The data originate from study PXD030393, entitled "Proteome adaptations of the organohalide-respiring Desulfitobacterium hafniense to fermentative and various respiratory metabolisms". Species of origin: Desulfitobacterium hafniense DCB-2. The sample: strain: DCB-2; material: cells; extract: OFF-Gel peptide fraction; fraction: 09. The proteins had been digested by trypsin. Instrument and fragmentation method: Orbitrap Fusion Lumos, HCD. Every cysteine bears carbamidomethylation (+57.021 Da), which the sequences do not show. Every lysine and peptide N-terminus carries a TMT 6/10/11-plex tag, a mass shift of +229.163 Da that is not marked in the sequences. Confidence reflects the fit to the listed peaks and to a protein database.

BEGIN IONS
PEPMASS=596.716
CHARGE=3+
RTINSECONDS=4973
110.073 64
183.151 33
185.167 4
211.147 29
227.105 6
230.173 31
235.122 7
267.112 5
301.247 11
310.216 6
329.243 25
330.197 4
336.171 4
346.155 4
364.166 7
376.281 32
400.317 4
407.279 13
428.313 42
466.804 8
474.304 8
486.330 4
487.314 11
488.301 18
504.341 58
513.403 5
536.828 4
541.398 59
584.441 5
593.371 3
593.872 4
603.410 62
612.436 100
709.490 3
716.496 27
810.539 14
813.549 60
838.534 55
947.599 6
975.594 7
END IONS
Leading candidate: VVLAPEHPLVQK
How sure: 99%
Mods: only the fixed ones | Chemical formula: C78[13C]8H144N18[15N]2O20 | Calculated monoisotopic mass: 1787.1075 Da | Source protein: Leucine--tRNA ligase (leuS, B8FUR3) | Residues the ladder does not order: none
Annotation:
b(4): 612.436
imm. H: 110.073
y(3): 603.410
y(5): 813.549
b(3): 541.398
y(2): 504.341
b(6): 838.534
b(2): 428.313
PL-28 internal: 183.151
y(1): 376.281
intact tag: 230.173
PL internal: 211.147
y(4): 716.496
b(1): 329.243
b(7)^2: 488.301
a(6): 810.539
y(5)^2: 407.279
y(2)-17: 487.314
a(1): 301.247
PEH internal: 364.166
HP internal: 235.122
b(7): 975.594
a(7): 947.599
PLV internal: 310.216
PE internal: 227.105
a(4): 584.441
EH internal: 267.112
a(3): 513.403
a(2): 400.317
b(8)^2: 536.828
b(9)^2 M+1: 593.872
PEH-18 internal: 346.155
y(2)-18: 486.330
b(9)^2: 593.371
b(5): 709.490